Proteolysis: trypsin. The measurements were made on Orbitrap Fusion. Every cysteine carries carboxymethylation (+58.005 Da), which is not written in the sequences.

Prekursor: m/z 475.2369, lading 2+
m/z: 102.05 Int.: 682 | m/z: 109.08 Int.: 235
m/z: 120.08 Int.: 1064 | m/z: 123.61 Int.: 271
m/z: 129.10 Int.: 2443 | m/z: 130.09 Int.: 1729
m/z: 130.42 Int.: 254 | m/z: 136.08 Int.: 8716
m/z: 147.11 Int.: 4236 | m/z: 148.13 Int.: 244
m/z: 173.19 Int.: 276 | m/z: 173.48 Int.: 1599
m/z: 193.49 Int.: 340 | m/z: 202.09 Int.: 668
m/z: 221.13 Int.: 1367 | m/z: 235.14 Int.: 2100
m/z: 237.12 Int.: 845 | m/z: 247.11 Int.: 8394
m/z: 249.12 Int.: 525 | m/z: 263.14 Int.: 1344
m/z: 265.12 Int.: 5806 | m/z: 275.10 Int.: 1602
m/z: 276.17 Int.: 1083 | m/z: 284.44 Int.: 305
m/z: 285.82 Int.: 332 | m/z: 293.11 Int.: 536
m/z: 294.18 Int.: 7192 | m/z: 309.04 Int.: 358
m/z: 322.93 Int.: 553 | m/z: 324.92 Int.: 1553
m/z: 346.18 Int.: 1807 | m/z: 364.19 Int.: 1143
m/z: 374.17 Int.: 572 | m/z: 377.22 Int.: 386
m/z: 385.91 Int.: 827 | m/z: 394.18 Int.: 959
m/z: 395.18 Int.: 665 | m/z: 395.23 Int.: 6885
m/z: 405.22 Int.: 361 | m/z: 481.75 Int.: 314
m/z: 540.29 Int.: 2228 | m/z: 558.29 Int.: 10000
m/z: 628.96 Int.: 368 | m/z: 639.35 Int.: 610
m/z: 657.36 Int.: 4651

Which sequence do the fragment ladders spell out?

A neutral mass of 948.459 Da follows from the precursor at m/z 475.2369 with charge 2+.

Here is the y series, read from the C-terminus and starting from water plus a proton (19.018):
y1 147.11: +128.09 = K
y2 294.18: +147.07 = F
y3 395.23: +101.05 = T
y4 558.29: +163.06 = Y
y5 657.36: +99.07 = V
The gap from the last y ion to the whole peptide (MH+) is 292.11, which corresponds to a mass that would fit E + Y

Together the steps give <gap 292.11>VYTFK, with each open stretch written as its mass.

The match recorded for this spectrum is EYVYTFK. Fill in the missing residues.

EY weighs 292.106, for the gap of 292.11.
Its calculated mass is 948.459 Da, and the precursor gives 948.459.

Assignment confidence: fairly high, 95%
Marked peaks: 147.11: y_1, 294.18: y_2, 395.23: y_3, 558.29: y_4, 657.36: y_5, 293.11: b_2, 129.10: y_1-H2O, 130.09: y_1-NH3, 276.17: y_2-H2O, 377.22: y_3-H2O, 540.29: y_4-H2O, 639.35: y_5-H2O, 275.10: b_2-H2O, 374.17: b_3-H2O, 102.05: a_1, 265.12: a_2, 364.19: a_3, 221.13: int TF-CO, 235.14: int YV-CO, 249.12: int TF, 263.14: int YV, 120.08: immonium F, 136.08: immonium Y